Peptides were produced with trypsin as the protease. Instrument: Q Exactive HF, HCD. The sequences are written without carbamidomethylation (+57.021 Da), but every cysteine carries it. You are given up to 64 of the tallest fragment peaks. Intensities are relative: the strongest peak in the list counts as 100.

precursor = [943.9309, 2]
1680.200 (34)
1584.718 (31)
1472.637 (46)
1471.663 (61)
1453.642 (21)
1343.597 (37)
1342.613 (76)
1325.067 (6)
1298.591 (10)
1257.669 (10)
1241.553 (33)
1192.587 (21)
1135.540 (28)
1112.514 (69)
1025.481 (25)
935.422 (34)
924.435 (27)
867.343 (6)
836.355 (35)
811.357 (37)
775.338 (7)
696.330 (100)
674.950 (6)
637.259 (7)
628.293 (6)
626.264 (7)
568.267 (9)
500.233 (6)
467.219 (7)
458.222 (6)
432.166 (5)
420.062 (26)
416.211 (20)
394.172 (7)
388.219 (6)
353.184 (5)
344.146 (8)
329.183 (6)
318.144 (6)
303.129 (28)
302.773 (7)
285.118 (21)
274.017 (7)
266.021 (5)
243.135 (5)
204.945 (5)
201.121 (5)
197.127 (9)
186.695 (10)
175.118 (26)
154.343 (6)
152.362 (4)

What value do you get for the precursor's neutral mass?
Multiplying (m/z − 1.00728) by 2 gives a neutral mass of 1885.847 Da.

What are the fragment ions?
mz,ion
175.118,y1 +R
467.219,y3 +YE
568.267,y4 +T
696.330,y6 +GA
811.357,y7 +D
924.435,y8 +L
1025.481,y9 +T
1112.514,y10 +S
1241.553,y11 +E
1342.613,y12 +T
1471.663,y13 +E
1584.718,y14 +I
303.129,b3 +SSQ
416.211,b4 +I
775.338,b7 +ETE
1453.642,y13-H2O
285.118,b3-H2O
628.293,b6-H2O
388.219,a4
935.422,parent-NH3++
458.222,int(SQIE)

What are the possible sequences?
SSQIETESTLDGATYER
Est. probability: 0.99

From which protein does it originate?
Frataxin homolog, mitochondrial (fh, Q9W385), residues 59 to 75.

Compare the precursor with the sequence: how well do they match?
-3.6 ppm, based on a calculated m/z of 943.9343.

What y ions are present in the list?
y1, y3, y4, y6, y7, y8, y9, y10, y11, y12, y13 and y14.

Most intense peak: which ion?
The signal at m/z 696.330 is annotated y6: the last 6 residues (GATYER), charge 1+.